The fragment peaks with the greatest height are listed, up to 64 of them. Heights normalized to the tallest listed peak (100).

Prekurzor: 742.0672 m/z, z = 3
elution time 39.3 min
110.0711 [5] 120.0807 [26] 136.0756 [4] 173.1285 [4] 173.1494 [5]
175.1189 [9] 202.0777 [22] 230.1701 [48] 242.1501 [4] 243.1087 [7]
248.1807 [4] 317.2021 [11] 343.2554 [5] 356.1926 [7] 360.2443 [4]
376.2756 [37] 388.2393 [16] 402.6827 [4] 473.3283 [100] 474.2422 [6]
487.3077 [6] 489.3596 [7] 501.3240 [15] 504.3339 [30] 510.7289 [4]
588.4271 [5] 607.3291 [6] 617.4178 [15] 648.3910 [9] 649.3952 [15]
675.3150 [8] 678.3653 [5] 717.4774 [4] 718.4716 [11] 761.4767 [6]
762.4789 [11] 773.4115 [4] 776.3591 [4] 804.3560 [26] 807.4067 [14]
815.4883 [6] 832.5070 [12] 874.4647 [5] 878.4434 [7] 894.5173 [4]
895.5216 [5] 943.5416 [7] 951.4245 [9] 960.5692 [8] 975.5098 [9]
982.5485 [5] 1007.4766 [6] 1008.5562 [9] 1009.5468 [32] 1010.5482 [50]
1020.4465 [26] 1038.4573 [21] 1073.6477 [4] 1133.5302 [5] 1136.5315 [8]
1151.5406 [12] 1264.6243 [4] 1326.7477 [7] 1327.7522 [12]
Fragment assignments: y1 +K[TMT6plex] = 376.2756; y2 +Q = 504.3339; y3 +L = 617.4178; y4 +T = 718.4716; y5 +N = 832.5070; y6 +Q = 960.5692; y7 +I = 1073.6477; b2 +[TMT6plex]-EN[Deamidated] = 474.2422; b4 +SN = 675.3150; b5 +E = 804.3560; b6 +F = 951.4245; b7 +S = 1038.4573; b8 +I = 1151.5406; b9 +I = 1264.6243; y2-NH3 = 487.3077; y5-NH3 = 815.4883; y6-NH3 = 943.5416; b7-H2O = 1020.4465; b8-H2O = 1133.5302; a5 = 776.3591; int IQN = 356.1926; imm F = 120.0807; tag ion = 230.1701
Sequence: [TMT6plex]-EN[Deamidated]SNEFSIIQNTLQK[TMT6plex] [90%]; alternatively [TMT6plex]-ENSN[Deamidated]EFSIIQNTLQK[TMT6plex] [5%]
The peaks do not settle the modification site.
Chemical formula: C91[13C]8H160N22[15N]2O33
Error: +0.4 ppm
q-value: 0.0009
Neutral mass: 2223.180 Da

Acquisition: Derived from Chryseobacterium sp. P567. The sample: strain: WX1; material: cells; time: 24 h; medium: doxycycline degradation medium. The proteins had been digested by trypsin. Note that the data were acquired on Orbitrap Exploris 480 with HCD fragmentation.